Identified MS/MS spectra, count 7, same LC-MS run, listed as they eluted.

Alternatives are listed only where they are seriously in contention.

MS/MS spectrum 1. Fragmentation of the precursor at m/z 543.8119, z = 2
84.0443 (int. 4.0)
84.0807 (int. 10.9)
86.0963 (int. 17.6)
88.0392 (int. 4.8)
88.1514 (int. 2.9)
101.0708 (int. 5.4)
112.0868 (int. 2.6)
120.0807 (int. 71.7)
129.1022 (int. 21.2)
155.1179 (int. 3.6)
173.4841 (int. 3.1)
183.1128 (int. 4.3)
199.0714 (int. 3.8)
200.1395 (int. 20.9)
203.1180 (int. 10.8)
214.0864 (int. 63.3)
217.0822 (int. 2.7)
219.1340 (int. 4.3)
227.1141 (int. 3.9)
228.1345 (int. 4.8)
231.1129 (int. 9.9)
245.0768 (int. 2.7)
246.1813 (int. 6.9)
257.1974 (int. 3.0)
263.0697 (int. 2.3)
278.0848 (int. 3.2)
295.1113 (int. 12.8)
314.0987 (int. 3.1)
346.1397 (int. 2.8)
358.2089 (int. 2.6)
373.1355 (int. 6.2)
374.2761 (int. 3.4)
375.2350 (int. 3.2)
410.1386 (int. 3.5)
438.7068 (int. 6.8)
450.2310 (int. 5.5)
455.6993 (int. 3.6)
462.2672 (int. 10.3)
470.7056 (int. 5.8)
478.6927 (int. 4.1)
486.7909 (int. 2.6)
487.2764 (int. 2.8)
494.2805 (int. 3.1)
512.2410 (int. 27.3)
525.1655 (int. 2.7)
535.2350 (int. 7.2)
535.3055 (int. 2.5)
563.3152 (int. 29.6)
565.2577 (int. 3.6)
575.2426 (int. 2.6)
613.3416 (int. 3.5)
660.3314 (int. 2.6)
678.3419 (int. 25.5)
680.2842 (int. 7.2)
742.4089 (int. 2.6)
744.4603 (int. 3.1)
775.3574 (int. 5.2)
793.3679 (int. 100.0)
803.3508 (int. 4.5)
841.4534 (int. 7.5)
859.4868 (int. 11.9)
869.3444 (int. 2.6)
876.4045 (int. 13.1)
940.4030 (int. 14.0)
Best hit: NLDEQIKKV - 90%
Precursor neutral mass: 1085.609 Da; Stretches of unproven order: E4-I6, K8-V9
Ions assigned: 246.1813 is y2 | 374.2761 is y3 | 744.4603 is y6 | 859.4868 is y7 | 486.7909 is y8++ | 228.1345 is b2 | 200.1395 is a2 | 84.0443 is E-H2O immonium | 84.0807 is K-NH3 immonium | 86.0963 is L/I immonium | 88.0392 is D immonium | 101.0708 is Q immonium
Probable co-eluting peptide: FM[+15.9949]DDTSRSI (2+), giving 219.1340 is y2 | 295.1113 is b2 | 375.2350 is y3 | 410.1386 is b3 | 462.2672 is y4 | 525.1655 is b4 | 563.3152 is y5 | 678.3419 is y6 | 793.3679 is y7 | 869.3444 is b7 | 940.4030 is y8

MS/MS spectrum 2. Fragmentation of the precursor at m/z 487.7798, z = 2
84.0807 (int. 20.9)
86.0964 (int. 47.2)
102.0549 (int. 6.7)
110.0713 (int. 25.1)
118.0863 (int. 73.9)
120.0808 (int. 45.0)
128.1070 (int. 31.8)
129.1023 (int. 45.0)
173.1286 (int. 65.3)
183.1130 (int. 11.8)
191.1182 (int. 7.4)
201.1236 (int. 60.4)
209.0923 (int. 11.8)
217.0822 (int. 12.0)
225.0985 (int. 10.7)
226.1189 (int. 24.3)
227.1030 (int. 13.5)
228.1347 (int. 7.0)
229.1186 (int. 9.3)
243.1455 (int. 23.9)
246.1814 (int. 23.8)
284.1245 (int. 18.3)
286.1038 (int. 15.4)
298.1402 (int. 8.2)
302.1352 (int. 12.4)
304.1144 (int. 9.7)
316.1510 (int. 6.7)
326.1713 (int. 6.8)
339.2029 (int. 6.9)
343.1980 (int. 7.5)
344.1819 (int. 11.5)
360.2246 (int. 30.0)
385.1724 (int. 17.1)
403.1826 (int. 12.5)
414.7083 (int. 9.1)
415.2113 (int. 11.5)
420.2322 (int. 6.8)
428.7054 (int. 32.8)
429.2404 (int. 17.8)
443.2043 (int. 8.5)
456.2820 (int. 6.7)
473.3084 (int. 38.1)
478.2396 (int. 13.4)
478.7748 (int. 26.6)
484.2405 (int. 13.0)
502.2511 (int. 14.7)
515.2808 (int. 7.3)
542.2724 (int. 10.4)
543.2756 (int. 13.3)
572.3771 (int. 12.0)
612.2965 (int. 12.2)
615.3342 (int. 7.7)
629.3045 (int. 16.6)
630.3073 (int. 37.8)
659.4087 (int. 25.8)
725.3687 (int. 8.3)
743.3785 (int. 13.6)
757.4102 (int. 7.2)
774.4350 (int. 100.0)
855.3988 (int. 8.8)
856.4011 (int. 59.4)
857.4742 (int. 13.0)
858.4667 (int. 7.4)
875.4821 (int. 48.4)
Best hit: VTDSVINKV - 99%
Precursor neutral mass: 973.545 Da; Stretches of unproven order: none
Ions assigned: 118.0863 is y1 | 246.1814 is y2 | 360.2246 is y3 | 473.3084 is y4 | 572.3771 is y5 | 659.4087 is y6 | 774.4350 is y7 | 875.4821 is y8 | 201.1236 is b2 | 316.1510 is b3 | 403.1826 is b4 | 502.2511 is b5 | 615.3342 is b6 | 857.4742 is b8 | 429.2404 is b8++ | 343.1980 is y3-NH3 | 456.2820 is y4-NH3 | 757.4102 is y7-NH3 | 183.1130 is b2-H2O | 298.1402 is b3-H2O | 385.1724 is b4-H2O | 484.2405 is b5-H2O | 420.2322 is b8-H2O++ | 173.1286 is a2 | 478.7748 is p-H2O++ | 217.0822 is int TD | 228.1347 is int IN | 243.1455 is int NK | 284.1245 is int DSV-H2O | 286.1038 is int TDS-H2O | 302.1352 is int DSV | 304.1144 is int TDS | 84.0807 is K-NH3 immonium | 86.0964 is L/I immonium
Probable co-eluting peptide: FASHVSPEV (2+), giving 344.1819 is y3 | 443.2043 is b4 | 542.2724 is b5 | 629.3045 is b6 | 855.3988 is b8

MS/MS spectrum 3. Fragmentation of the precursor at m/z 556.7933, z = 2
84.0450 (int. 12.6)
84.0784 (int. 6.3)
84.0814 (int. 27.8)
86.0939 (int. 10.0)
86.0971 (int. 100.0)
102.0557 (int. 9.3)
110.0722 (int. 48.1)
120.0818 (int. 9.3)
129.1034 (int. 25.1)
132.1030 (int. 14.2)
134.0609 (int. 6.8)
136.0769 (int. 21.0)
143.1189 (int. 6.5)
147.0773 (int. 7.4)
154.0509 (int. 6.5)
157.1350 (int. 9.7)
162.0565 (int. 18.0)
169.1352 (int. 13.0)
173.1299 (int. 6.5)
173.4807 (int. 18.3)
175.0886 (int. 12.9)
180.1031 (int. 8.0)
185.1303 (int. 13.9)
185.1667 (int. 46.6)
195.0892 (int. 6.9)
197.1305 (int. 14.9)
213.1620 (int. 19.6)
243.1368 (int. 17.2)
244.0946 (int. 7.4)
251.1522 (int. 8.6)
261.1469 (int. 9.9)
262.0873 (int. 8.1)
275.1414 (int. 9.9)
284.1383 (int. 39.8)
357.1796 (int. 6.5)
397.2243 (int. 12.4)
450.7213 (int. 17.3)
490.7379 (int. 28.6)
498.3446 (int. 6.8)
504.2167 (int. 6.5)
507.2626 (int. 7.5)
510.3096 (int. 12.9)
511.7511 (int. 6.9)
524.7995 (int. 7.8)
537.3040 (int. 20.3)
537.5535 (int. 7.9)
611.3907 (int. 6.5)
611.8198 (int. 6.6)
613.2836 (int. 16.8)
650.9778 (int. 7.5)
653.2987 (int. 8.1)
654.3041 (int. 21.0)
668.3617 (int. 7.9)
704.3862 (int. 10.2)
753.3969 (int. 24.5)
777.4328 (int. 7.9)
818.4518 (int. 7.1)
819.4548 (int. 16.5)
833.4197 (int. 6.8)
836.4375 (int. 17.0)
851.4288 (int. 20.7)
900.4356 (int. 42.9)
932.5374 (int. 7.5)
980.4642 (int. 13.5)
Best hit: VLM[+15.9949]NEILHGA - 99%
Precursor neutral mass: 1111.572 Da; Stretches of unproven order: N4-E5, G9-A10
Ions assigned: 147.0773 is y2 | 284.1383 is y3 | 397.2243 is y4 | 510.3096 is y5 | 753.3969 is y7 | 900.4356 is y8 | 450.7213 is y8++ | 507.2626 is y9++ | 213.1620 is b2 | 836.4375 is y8-CH4SO | 185.1667 is a2 | 524.7995 is p-CH4SO++ | 357.1796 is int NEI | 504.2167 is int LM[+15.9949]NE | 84.0450 is E-H2O immonium | 86.0971 is L/I immonium | 102.0557 is E immonium | 110.0722 is H immonium

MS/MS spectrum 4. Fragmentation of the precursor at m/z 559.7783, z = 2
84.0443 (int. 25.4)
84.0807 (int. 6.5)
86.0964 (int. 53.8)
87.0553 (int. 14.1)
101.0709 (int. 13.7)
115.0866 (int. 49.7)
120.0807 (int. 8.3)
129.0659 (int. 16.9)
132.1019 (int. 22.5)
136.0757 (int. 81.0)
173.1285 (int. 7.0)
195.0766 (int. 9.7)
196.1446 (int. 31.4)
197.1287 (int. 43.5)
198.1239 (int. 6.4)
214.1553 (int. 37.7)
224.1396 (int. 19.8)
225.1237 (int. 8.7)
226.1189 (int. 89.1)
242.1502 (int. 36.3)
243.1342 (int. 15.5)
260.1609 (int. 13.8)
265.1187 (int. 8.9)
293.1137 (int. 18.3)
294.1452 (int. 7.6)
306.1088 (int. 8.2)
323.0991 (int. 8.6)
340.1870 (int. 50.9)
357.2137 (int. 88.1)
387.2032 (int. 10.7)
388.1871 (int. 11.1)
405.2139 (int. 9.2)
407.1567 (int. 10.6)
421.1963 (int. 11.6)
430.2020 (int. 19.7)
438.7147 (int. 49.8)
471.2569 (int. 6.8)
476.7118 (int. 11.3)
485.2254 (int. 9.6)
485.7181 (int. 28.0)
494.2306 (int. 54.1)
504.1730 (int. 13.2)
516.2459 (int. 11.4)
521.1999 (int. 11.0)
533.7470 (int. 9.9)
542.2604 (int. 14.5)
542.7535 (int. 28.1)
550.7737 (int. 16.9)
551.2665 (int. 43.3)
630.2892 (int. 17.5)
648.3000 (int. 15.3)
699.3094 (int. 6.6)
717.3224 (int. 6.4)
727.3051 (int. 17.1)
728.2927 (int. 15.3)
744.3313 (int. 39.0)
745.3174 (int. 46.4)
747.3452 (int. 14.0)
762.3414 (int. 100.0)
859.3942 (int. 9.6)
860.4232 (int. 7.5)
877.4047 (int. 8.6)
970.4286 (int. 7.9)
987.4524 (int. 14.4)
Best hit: QIYENNPQL - 99%
Precursor neutral mass: 1117.542 Da; Stretches of unproven order: Q1-I2, E4-N5
Ions assigned: 132.1019 is y1 | 260.1609 is y2 | 357.2137 is y3 | 471.2569 is y4 | 877.4047 is y7 | 242.1502 is b2 | 405.2139 is b3 | 648.3000 is b5 | 762.3414 is b6 | 859.3942 is b7 | 987.4524 is b8 | 243.1342 is y2-NH3 | 340.1870 is y3-NH3 | 224.1396 is b2-H2O | 225.1237 is b2-NH3 | 387.2032 is b3-H2O | 388.1871 is b3-NH3 | 516.2459 is b4-H2O | 630.2892 is b5-H2O | 744.3313 is b6-H2O | 745.3174 is b6-NH3 | 970.4286 is b8-NH3 | 101.0709 is a1 | 214.1553 is a2 | 550.7737 is p-H2O++ | 551.2665 is p-NH3++ | 198.1239 is int PQ-CO | 226.1189 is int PQ | 265.1187 is int YE-CO | 293.1137 is int YE | 407.1567 is int YEN | 521.1999 is int YENN | 84.0443 is E-H2O immonium | 86.0964 is L/I immonium | 87.0553 is N immonium | 136.0757 is Y immonium

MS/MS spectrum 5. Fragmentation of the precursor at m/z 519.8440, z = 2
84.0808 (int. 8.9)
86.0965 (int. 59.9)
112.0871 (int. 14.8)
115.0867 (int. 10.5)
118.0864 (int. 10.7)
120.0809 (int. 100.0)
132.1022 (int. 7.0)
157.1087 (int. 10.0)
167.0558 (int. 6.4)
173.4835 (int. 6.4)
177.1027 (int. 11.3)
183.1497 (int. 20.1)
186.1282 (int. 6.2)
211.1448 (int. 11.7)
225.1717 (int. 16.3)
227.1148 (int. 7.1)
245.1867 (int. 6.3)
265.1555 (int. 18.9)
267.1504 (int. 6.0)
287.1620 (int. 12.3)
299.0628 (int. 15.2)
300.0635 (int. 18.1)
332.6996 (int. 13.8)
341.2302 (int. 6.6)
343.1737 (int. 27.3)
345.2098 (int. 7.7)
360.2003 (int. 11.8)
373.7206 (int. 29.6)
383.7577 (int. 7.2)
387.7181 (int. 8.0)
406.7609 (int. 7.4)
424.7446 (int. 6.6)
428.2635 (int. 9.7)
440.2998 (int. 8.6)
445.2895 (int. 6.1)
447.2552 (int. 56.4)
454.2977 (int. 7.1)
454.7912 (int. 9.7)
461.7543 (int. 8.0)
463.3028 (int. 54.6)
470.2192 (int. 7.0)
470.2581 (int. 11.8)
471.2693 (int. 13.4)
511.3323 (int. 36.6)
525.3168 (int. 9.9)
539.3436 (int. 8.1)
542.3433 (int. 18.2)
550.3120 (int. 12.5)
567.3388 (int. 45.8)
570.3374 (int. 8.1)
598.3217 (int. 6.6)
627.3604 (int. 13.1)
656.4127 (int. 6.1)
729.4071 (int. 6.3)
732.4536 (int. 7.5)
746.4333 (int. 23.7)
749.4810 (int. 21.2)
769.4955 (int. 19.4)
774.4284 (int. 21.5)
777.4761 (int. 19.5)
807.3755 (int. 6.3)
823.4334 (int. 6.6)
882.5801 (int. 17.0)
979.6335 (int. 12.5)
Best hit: RLASRPLLL - 98%
Precursor neutral mass: 1037.673 Da; Stretches of unproven order: R5-L7
Ions assigned: 132.1022 is y1 | 245.1867 is y2 | 769.4955 is y7 | 882.5801 is y8 | 341.2302 is b3 | 428.2635 is b4 | 454.2977 is b8++ | 567.3388 is b5-NH3 | 332.6996 is b6-NH3++ | 777.4761 is b7-NH3 | 445.2895 is b8-H2O++ | 511.3323 is p-NH3++ | 86.0965 is L/I immonium | 112.0871 is R-NH3 immonium
Probable co-eluting peptide: RADKVGFFV (2+), giving 118.0864 is y1 | 265.1555 is y2 | 343.1737 is b3 | 471.2693 is b4 | 570.3374 is b5 | 627.3604 is b6 | 774.4284 is b7

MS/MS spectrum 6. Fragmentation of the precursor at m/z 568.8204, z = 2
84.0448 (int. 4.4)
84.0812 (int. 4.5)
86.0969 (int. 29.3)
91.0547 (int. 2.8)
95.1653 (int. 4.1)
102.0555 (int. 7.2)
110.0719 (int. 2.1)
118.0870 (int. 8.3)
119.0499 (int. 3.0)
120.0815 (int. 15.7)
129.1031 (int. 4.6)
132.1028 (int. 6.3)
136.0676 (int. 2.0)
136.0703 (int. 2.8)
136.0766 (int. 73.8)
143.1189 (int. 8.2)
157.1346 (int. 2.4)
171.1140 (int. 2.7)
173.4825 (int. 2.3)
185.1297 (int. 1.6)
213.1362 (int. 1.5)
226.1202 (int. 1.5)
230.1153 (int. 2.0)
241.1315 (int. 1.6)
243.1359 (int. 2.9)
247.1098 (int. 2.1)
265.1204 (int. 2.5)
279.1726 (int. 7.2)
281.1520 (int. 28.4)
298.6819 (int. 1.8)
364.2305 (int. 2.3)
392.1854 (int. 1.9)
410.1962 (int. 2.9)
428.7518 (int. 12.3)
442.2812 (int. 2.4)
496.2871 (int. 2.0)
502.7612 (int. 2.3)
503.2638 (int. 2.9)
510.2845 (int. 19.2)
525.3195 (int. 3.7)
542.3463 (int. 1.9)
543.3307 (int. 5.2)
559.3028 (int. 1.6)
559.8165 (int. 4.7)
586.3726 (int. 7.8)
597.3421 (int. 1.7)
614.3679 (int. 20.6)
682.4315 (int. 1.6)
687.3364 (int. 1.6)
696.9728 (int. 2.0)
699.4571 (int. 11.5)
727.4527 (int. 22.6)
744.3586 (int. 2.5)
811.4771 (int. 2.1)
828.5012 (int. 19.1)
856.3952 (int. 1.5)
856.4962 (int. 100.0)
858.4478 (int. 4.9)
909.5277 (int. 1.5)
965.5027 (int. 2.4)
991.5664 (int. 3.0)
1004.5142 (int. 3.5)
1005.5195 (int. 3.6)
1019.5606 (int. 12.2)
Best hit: RTIATALEYV - 99%
Precursor neutral mass: 1135.626 Da; Stretches of unproven order: R1-A4
Ions assigned: 118.0870 is y1 | 281.1520 is y2 | 410.1962 is y3 | 442.2812 is b4 | 543.3307 is b5 | 614.3679 is b6 | 727.4527 is b7 | 364.2305 is b7++ | 856.4962 is b8 | 428.7518 is b8++ | 1019.5606 is b9 | 510.2845 is b9++ | 392.1854 is y3-H2O | 241.1315 is b2-NH3 | 525.3195 is b5-H2O | 597.3421 is b6-NH3 | 298.6819 is b6-H2O++ | 586.3726 is a6 | 699.4571 is a7 | 828.5012 is a8 | 991.5664 is a9 | 559.8165 is p-H2O++ | 157.1346 is int IA-CO | 185.1297 is int IA | 243.1359 is int LE | 84.0448 is E-H2O immonium | 86.0969 is L/I immonium | 102.0555 is E immonium | 136.0766 is Y immonium

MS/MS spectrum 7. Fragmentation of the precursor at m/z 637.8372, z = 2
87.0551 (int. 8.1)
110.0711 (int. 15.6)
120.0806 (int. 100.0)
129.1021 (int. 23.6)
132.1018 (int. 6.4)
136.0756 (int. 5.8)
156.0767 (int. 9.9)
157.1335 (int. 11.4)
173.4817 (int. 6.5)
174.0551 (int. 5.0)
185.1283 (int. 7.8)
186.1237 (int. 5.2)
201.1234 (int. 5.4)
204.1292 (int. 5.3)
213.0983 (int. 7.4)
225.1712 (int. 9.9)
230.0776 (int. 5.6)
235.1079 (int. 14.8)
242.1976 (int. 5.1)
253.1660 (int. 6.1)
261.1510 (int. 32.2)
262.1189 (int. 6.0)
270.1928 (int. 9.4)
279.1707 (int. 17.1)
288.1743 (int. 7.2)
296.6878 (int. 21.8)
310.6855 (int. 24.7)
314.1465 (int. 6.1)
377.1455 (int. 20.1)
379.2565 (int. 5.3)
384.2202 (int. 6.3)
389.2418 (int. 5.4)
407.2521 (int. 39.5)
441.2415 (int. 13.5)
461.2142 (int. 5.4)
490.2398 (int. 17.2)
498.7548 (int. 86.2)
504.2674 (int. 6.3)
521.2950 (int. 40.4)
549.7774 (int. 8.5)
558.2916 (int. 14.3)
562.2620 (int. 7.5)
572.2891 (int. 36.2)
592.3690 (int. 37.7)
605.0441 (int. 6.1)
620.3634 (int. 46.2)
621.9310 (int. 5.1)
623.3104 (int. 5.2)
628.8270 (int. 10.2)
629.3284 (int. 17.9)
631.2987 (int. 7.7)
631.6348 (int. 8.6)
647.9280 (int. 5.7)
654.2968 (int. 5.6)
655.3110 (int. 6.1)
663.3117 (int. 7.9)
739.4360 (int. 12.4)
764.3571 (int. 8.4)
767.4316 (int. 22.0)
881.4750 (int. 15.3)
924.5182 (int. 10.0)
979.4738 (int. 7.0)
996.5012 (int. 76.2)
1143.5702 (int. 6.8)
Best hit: RLHNVFNDFL - 99%
Precursor neutral mass: 1273.660 Da; Stretches of unproven order: R1-L2
Ions assigned: 132.1018 is y1 | 279.1707 is y2 | 655.3110 is y5 | 270.1928 is b2 | 407.2521 is b3 | 521.2950 is b4 | 620.3634 is b5 | 310.6855 is b5++ | 767.4316 is b6 | 384.2202 is b6++ | 881.4750 is b7 | 441.2415 is b7++ | 996.5012 is b8 | 498.7548 is b8++ | 1143.5702 is b9 | 572.2891 is b9++ | 253.1660 is b2-NH3 | 389.2418 is b3-H2O | 504.2674 is b4-NH3 | 979.4738 is b8-NH3 | 490.2398 is b8-NH3++ | 242.1976 is a2 | 379.2565 is a3 | 592.3690 is a5 | 739.4360 is a6 | 628.8270 is p-H2O++ | 629.3284 is p-NH3++ | 230.0776 is int ND | 262.1189 is int FN | 377.1455 is int FND | 87.0551 is N immonium | 110.0711 is H immonium | 120.0806 is F immonium

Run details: Sample organism: Homo sapiens. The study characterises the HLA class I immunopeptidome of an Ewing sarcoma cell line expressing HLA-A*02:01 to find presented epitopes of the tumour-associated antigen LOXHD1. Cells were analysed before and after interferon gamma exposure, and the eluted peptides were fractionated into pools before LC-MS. HLA-I complexes from SK-N-MC/HLA-A*02:01 cells were immunoprecipitated (bb7.2 then w6/32) and acid-eluted. Peptides were fractionated on monolithic C18 RP-HPLC into pools, then analysed label-free on an Orbitrap Fusion. No protease step here; the peptides were measured undigested. The peptide ions were fragmented by HCD; the mass spectrometer was Orbitrap Fusion.